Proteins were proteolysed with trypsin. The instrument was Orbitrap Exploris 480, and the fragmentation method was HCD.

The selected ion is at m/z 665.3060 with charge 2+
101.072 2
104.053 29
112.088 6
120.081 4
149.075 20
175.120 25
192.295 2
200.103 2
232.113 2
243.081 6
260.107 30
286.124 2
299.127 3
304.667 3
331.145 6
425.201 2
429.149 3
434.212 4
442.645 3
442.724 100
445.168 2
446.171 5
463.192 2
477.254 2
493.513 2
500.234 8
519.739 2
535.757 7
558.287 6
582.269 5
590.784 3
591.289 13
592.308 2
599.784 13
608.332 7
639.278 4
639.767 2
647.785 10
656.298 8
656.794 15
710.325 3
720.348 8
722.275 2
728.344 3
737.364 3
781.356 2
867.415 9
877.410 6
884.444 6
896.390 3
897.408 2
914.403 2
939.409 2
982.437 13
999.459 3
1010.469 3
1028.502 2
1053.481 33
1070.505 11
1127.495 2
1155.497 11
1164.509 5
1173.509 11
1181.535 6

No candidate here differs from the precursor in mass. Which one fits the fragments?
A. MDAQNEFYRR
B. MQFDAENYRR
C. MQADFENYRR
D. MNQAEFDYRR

Chosen: C (MQADFENYRR).

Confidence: 99%
Fragment ions: 175.120 = y1; 608.332 = y4; 737.364 = y5; 884.444 = y6; 442.724 = y6++; 999.459 = y7; 500.234 = y7++; 1070.505 = y8; 535.757 = y8++; 599.784 = y9++; 260.107 = b2; 331.145 = b3; 446.171 = b4; 722.275 = b6; 1155.497 = b9; 477.254 = y3-NH3; 591.289 = y4-NH3; 720.348 = y5-NH3; 867.415 = y6-NH3; 434.212 = y6-NH3++; 982.437 = y7-NH3; 1053.481 = y8-NH3; 1181.535 = y9-NH3; 590.784 = y9-H2O++; 243.081 = b2-NH3; 429.149 = b4-NH3; 232.113 = a2; 1127.495 = a9; 656.298 = prec-H2O++; 656.794 = prec-NH3++; 200.103 = int QA; 101.072 = immonium Q; 104.053 = immonium M; 112.088 = immonium R-NH3; 120.081 = immonium F